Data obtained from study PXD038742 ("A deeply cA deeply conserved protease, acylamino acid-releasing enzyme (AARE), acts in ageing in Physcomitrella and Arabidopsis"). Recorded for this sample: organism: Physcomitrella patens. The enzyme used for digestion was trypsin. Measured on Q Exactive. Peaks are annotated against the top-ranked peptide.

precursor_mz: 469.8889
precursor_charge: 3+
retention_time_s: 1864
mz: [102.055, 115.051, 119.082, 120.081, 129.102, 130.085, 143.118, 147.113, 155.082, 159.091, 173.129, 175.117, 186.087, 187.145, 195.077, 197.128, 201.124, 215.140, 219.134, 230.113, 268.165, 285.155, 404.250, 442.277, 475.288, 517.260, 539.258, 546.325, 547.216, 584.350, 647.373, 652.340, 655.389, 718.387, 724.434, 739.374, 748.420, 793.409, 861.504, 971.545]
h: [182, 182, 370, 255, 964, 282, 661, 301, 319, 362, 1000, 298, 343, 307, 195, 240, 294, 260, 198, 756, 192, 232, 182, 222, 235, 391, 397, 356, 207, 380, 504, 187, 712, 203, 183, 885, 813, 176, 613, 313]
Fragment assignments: y1-H2O = 129.102; y1-NH3 = 130.085; a2 = 143.118; y1 = 147.113; immonium W = 159.091
Proposed peptide: AVGIWNC[Carbamidomethyl]KDC[Carbamidomethyl]GK
ID confidence: 60%